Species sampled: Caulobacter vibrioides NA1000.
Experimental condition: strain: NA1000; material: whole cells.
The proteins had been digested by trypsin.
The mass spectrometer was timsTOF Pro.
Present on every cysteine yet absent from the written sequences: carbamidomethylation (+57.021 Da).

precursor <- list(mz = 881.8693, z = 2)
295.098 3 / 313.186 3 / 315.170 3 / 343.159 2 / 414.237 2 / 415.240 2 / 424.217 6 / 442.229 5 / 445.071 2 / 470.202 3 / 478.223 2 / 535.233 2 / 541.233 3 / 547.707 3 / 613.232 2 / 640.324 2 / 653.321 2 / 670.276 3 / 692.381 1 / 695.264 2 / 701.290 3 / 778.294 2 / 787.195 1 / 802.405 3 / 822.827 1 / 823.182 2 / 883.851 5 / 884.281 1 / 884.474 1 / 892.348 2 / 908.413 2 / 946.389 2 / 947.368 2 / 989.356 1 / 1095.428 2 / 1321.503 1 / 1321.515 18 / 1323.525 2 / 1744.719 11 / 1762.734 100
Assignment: TPGSVPMSDHDDAYDR (about even)
Observed mass: 1761.724 Da
Assignments:
y_11: 1321.515
b_4: 343.159
b_5: 442.229
y_8-17: 989.356
y_15-17^2: 822.827
b_5-18: 424.217
a_5: 414.237
prec: 1762.734